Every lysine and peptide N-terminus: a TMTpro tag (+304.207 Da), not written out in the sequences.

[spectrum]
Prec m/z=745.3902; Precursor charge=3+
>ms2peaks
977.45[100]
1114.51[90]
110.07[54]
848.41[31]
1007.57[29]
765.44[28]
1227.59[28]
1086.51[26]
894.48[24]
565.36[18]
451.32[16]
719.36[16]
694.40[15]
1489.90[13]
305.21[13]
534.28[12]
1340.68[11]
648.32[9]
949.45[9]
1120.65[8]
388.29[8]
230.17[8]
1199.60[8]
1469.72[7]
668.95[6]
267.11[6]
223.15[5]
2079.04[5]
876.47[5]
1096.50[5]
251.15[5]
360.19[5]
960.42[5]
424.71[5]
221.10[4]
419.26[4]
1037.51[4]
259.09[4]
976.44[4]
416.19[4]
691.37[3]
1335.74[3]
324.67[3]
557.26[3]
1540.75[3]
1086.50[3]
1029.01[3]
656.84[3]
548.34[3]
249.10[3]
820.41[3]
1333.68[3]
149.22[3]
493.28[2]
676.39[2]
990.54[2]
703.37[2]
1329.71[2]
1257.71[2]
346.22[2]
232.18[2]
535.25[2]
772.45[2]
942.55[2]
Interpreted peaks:
451.32 y1
565.36 y2
694.40 y3
765.44 y4
894.48 y5
1007.57 y6
1120.65 y7
1257.71 y8
419.26 b1
534.28 b2
648.32 b3
719.36 b4
848.41 b5
977.45 b6
1114.51 b7
1227.59 b8
1340.68 b9
1469.72 b10
1540.75 b11
548.34 y2-17
676.39 y3-18
876.47 y5-18
990.54 y6-17
960.42 b6-17
1096.50 b7-18
691.37 a4
820.41 a5
949.45 a6
1086.51 a7
1199.60 a8
223.15 int HL-28
249.10 int EH-18
251.15 int HL
259.09 int EE
267.11 int EH
493.28 int EHLL
110.07 Imm-H
305.21 tag ion
Sequence: NDNAEEHLLEAENK
Certainty: secure
Other contenders: -
Mods: only the fixed ones
Monoisotopic mass: 2233.1472 Da
Mass error: +0.7 ppm
Explained intensity: 86%
Bonds covered: 13 of 13
Protein match: B-cell receptor-associated protein 29 (Bcap29, Q61334)
Residues: 164-177
Observed mass: 2233.149 Da
Stretches of unproven order: none

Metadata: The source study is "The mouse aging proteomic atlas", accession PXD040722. Source species: Mus musculus. Protease used: trypsin. The experiment used Orbitrap Fusion Lumos as its mass spectrometer.